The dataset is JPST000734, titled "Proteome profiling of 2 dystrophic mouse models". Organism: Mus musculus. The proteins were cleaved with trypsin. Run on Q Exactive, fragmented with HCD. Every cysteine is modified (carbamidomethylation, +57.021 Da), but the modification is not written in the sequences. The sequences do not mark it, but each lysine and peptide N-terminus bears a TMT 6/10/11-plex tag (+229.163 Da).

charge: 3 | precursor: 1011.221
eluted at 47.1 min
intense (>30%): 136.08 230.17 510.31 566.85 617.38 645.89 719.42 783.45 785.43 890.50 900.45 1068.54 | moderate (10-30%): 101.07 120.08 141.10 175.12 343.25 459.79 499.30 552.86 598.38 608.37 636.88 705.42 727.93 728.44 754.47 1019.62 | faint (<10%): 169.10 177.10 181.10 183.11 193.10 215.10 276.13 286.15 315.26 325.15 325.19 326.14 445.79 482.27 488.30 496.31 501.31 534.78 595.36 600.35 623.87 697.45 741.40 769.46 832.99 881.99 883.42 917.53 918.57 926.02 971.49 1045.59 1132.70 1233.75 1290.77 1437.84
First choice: TKTETITGFQVDAIPAN(deam)GQTPVQR (prob. 98%)
Modifications: deamidation on N17; Calculated mass: 3030.6392 Da; Share of listed intensity explained: 75%; Protein: Fibronectin (Fn1, P11276)
What each peak is: imm Q (101.07), imm F (120.08), internal PA-CO (141.10), internal PA (169.10), y1+ (175.12), internal VD (215.10), intact tag (230.17), internal FQ (276.13), y2-NH3+ (286.15), internal PVQ (325.19), b4++ (459.79), y4-NH3+ (482.27), y4+ (499.30), b5-H2O++ (501.31), b5++ (510.31), y10++ (534.78), b6++ (566.85), y5+ (600.35), b7-H2O++ (608.37), b7++ (617.38), b8-H2O++ (636.88), b8++ (645.89), b9++ (719.42), b10++ (783.45), y7+ (785.43), b11++ (832.99), b12-NH3++ (881.99), y8-NH3+ (883.42), b12++ (890.50), y8+ (900.45), b4+ (918.57), b13++ (926.02), y9+ (971.49), b5+ (1019.62), y10+ (1068.54), b6+ (1132.70), b7+ (1233.75), b8+ (1290.77), b9+ (1437.84)